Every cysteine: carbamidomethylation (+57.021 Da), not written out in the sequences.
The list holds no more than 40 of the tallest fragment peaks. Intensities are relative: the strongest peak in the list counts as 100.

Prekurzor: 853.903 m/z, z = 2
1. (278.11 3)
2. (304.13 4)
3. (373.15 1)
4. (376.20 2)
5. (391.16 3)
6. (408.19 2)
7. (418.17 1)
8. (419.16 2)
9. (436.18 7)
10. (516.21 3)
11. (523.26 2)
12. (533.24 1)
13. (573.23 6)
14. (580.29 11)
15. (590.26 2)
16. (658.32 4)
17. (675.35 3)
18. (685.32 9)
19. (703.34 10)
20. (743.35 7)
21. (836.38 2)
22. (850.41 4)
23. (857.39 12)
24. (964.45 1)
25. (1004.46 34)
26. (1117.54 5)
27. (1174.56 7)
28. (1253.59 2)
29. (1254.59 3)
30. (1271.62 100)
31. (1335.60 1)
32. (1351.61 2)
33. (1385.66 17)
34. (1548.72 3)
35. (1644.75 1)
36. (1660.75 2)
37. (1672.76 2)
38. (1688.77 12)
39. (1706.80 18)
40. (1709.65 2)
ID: GTYNPGIFNYGFNSR
Probability correct: 99%
Formula: C78H107N21O23 | Monoisotopic mass: 1705.7849 Da | Share of listed intensity explained: 85% | Bonds covered: 10 of 14 | Source protein: Uncharacterized protein (D1632_12555, A0A3M7L8V1) | Location: 86-100 | Peptide ends: one end was not made by the enzyme | Order taken from the database: G1-T2, G11-F12, N13-R15
Peak annotations: 376.20 = y3; 580.29 = y5; 743.35 = y6; 857.39 = y7; 1004.46 = y8; 1117.54 = y9; 1174.56 = y10; 1271.62 = y11; 1385.66 = y12; 1548.72 = y13; 436.18 = b4; 533.24 = b5; 590.26 = b6; 703.34 = b7; 850.41 = b8; 964.45 = b9; 1254.59 = y11-NH3; 304.13 = b3-H2O; 418.17 = b4-H2O; 419.16 = b4-NH3; 516.21 = b5-NH3; 573.23 = b6-NH3; 408.19 = a4; 675.35 = a7; 1706.80 = p; 278.11 = internal YN

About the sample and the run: Source species: Chryseobacterium nematophagum. Sample conditions: material: culture supernatant (secreted proteins); genotype: wild type; time: overnight culture; extract: TCA precipitation. enzyme=trypsin. The data come from timsTOF HT.